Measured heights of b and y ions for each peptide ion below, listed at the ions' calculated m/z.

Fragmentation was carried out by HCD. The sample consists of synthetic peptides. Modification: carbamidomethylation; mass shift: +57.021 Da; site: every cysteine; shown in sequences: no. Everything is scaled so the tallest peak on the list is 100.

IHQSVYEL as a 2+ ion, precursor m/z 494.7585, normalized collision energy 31
132.1019 100 y1
251.1503 49 b2
261.1445 7 y2
379.2088 40 b3
466.2408 26 b4
565.3093 58 b5
728.3726 47 b6
857.4152 29 b7
875.4258 2 y7

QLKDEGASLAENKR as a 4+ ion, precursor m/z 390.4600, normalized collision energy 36
175.1190 36 y1
209.1321 6 y3++
273.6534 2 y4++
303.2139 14 y2
309.1719 22 y5++
365.7140 9 y6++
397.1984 4 y11+++
409.2299 8 y7++
417.2568 36 y3
473.2592 1 y9++
546.2994 44 y4
617.3365 100 y5
730.4206 11 y6
817.4526 8 y7
945.5112 2 y9

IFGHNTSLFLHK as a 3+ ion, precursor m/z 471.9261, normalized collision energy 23
147.1128 4 y1
261.1598 9 b2
272.6657 4 y4++
284.1717 5 y2
329.2078 1 y5++
335.6690 2 b6++
379.1850 3 b7++
397.2558 4 y3
435.7271 1 b8++
480.2691 1 y8++
544.3242 20 y4
548.7985 9 y9++
577.3093 79 y10++
634.3328 2 b11++
650.8435 100 y11++
657.4083 7 y5
744.4403 4 y6
757.3628 7 b7
845.4880 2 y7
870.4468 3 b8
959.5309 4 y8
1017.5153 2 b9

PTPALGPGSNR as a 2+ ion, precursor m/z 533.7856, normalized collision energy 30
199.1077 19 b2
265.6377 2 y5++
350.6905 1 y7++
367.1976 5 b4
434.7354 100 y9++
480.2816 3 b5
485.2592 8 y10++
530.2681 18 y5
587.2896 40 y6
700.3737 26 y7
771.4108 13 y8
868.4636 58 y9
969.5112 3 y10

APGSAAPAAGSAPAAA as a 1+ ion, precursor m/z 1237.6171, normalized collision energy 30
169.0972 15 b2
313.1506 16 b4
329.1819 33 y4
384.1878 73 b5
400.2191 10 y5
455.2249 100 b6
552.2776 25 b7
615.3097 7 y8
623.3148 52 b8
694.3519 49 b9
751.3734 15 b10
783.3995 72 y10
838.4053 25 b11
854.4366 7 y11
909.4424 47 b12
1077.5323 9 b14
1148.5695 6 b15

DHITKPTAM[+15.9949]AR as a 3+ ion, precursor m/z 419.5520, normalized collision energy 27
175.1190 5 y1
246.1561 4 y2
253.0931 100 b2
298.1635 2 b5++
331.6682 38 y6++
346.6899 6 b6++
366.1772 25 b3
393.1915 6 y3
395.7156 16 y7++
397.2138 3 b7++
446.2395 14 y8++
464.2286 15 y4
467.2249 12 b4
502.7815 33 y9++
565.2762 17 y5
595.3198 5 b5
662.3290 65 y6
790.4240 3 y7